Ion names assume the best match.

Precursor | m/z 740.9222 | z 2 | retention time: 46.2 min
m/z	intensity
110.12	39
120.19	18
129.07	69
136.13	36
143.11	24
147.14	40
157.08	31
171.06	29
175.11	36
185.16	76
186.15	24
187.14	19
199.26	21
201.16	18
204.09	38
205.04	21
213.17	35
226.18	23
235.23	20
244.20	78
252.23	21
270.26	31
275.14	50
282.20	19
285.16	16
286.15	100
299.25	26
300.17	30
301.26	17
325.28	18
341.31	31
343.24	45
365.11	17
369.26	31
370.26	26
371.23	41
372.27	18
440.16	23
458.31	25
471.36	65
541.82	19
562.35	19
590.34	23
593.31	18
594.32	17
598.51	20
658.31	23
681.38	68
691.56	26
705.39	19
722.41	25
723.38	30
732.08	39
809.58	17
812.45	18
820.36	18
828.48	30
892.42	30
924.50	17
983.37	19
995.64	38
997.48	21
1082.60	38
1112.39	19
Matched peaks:
147.14,y1 +K
204.09,y2 +G
275.14,y3 +A
471.36,y5 +PV
681.38,y7 +PL
341.31,y7++
809.58,y8 +K
924.50,y9 +D
995.64,y10 +A
1082.60,y11 +S
541.82,y11++
598.51,y12++ +L
691.56,y14++ +AD
171.06,b2 +VA
286.15,b3 +D
129.07,y1-H2O
143.11,a2
371.23,a4
458.31,a5
732.08,prec-H2O++
Peptide candidates:
1. VADLSADKPLPVAGK	very strong, 99%
Explained intensity: 41%
Cleavages seen: 12 of 14
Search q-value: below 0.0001

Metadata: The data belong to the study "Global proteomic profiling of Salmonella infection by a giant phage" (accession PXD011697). Origin (species): Salmonella phage SPN3US. Proteins were digested with trypsin. Source instrument: Orbitrap Fusion Lumos. Fragment tolerance: 0.5 m/z.